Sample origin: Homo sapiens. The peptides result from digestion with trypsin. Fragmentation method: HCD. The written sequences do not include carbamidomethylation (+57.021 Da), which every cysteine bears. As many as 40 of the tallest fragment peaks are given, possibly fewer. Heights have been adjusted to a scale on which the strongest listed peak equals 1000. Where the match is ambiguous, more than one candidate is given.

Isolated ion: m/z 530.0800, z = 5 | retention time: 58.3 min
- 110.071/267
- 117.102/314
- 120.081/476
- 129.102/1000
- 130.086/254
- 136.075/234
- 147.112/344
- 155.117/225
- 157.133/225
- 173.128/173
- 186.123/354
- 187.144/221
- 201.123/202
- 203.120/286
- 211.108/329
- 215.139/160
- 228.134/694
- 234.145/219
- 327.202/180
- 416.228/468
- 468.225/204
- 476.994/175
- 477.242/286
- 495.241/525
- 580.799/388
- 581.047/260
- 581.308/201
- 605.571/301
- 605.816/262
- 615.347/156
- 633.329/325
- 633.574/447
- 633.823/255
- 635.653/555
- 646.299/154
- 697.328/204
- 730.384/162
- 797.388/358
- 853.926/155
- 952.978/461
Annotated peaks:
110.071  H immonium
129.102  y1-H2O
130.086  y1-NH3
136.075  Y immonium
147.112  y1
211.108  b2-NH3
228.134  b2
234.145  y2
327.202  b3
468.225  y8(2+)
635.653  y17(3+)
697.328  y12(2+)
730.384  y20(3+)
797.388  y14(2+)
853.926  y15(2+)
952.978  y17(2+)
Proposed peptide: VQVMGKVPTISINKTDGCHAYLSK
P(correct): 0.90
Other possibilities: none
Mods: only the fixed ones
Molecular formula: C115H192N32O35S2
Calculated mass: 2645.3669 Da
Mass error: -1.2 ppm
Backbone bonds with an ion: 10 of 23
Species: Homo sapiens
Precursor neutral mass: 2645.364 Da
Residues the ladder does not order: V1-Q2, G5-V7, P8-T9, S11-I12, N13-D16, G17-L22